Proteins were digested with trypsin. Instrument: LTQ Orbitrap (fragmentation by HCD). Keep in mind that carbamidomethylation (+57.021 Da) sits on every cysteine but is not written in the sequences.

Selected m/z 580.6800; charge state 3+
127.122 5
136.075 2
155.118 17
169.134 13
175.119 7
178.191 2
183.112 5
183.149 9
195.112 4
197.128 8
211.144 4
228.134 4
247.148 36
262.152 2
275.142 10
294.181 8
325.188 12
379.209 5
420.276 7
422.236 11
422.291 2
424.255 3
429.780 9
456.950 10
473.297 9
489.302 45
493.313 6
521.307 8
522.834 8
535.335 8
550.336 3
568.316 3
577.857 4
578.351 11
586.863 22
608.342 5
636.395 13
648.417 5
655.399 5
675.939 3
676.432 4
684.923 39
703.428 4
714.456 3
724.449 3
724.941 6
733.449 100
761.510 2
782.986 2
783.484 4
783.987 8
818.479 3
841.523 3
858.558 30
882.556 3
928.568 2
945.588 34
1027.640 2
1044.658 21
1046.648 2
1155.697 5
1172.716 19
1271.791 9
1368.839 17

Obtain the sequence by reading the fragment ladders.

Neutral precursor mass: 1739.018 Da, from m/z 580.6800 at charge 3+.

y-ion series, C-terminus onward, starting at 19.018 (water plus a proton):
y1 175.119: +156.101 = R
y3 379.209: +204.090 = a gap that may be F + G (this step gives no order)
y4 535.335: +156.126 = K(+28.03)
y5 648.417: +113.082 = L/I
y6 761.510: +113.093 = L/I
y7 858.558: +97.048 = P
y8 945.588: +87.030 = S
y9 1044.658: +99.070 = V
y10 1172.716: +128.058 = Q
y11 1271.791: +99.075 = V
y12 1368.839: +97.048 = P
Remaining mass between the last y ion and MH+: 371.19 = a stretch of undetermined residues

b ions, from the N-terminus, starting at a proton (1.007):
b2 275.142: +274.135 = a gap consistent with H + H
b(n) 568.316: +293.174 = a gap that may be H + R (this step gives no order)

b 275.142 plus y 1368.839 differs from the neutral mass plus two protons by 97.05 = P

Together the steps give (274.135 Da)PPVQVSPLLK[Dimethyl](204.090 Da)R, with each open stretch written as its mass. I and L are not distinguished.

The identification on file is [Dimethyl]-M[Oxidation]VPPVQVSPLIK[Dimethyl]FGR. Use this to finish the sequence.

[Dimethyl]-M[Oxidation]V accounts for the 274.135 gap (calc. 274.135).
FG accounts for the 204.090 gap (calc. 204.090).
Its calculated mass is 1739.017 Da, and the precursor gives 1739.018.

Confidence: fairly high
Matched peaks: 169.13 = internal VP-CO | 175.12 = y1 | 195.11 = internal PP | 197.13 = internal VP | 211.14 = b2-CH4SO | 228.13 = internal VQ | 247.15 = a2 | 275.14 = b2 | 294.18 = internal VPP | 325.19 = internal PVQ | 379.21 = y3 | 424.26 = internal PVQV | 429.78 = y7²⁺ | 456.95 = y12³⁺ | 473.30 = y8²⁺ | 489.30 = y13³⁺ | 521.31 = internal PPVQV | 522.83 = y9²⁺ | 535.34 = y4 | 568.32 = b5 | 577.86 = y10-H2O²⁺ | 578.35 = y10-NH3²⁺ | 586.86 = y10²⁺ | 608.34 = internal PPVQVS | 636.40 = y11²⁺ | 648.42 = y5 | 684.92 = y12²⁺ | 724.45 = y13-H2O²⁺ | 724.94 = y13-NH3²⁺ | 733.45 = y13²⁺ | 761.51 = y6 | 782.99 = y14²⁺ | 783.48 = y14²⁺ iso1 | 818.48 = b8-CH4SO | 841.52 = y7-NH3 | 858.56 = y7 | 928.57 = y8-NH3 | 945.59 = y8 | 1027.64 = y9-NH3 | 1044.66 = y9 | 1155.70 = y10-NH3 | 1172.72 = y10 | 1271.79 = y11 | 1368.84 = y12